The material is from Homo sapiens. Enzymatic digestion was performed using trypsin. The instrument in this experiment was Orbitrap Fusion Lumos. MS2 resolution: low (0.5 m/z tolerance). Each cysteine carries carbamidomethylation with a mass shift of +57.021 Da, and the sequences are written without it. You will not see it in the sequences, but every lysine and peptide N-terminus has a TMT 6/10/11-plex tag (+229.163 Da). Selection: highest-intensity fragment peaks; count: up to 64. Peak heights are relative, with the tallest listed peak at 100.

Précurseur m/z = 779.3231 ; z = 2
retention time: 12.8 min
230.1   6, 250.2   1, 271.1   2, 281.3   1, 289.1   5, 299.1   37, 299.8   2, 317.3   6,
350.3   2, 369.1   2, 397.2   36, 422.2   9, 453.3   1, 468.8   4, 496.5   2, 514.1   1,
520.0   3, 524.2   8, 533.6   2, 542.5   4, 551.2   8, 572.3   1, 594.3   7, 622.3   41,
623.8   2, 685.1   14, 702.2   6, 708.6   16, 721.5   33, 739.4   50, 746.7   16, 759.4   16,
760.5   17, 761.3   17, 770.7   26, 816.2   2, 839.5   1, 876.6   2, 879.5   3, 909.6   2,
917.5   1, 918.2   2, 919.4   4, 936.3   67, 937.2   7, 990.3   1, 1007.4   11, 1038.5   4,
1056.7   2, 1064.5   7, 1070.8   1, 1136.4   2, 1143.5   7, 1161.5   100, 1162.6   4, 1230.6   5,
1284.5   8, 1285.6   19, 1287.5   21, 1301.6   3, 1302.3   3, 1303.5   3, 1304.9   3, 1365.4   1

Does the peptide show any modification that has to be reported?
Modified: yes (phosphorylation on S1).

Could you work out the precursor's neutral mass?
That works out to 1556.632 Da: (m/z − 1.00728) × 2.

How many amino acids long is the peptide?
Peptide length = 11 residues.

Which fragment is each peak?
422.2 y3
936.3 y7
468.8 y7(2+)
1064.5 y9
1161.5 y10
397.2 b1
622.3 b4
879.5 b6
1136.4 b8
919.4 y7-17
1143.5 y10-18
453.3 b3-98
909.6 b7-98
1038.5 b8-98
1285.6 b10-98
369.1 a1
594.3 a4
1007.4 y8 or b7
770.7 precursor-18(2+)
937.2 y7 iso1
1162.6 y10 iso1

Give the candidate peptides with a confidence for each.
S[Phospho]PGAPCQECSR
Confidence: 99%

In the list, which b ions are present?
b1, b4, b6 and b8.

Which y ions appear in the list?
y3, y7, y9 and y10.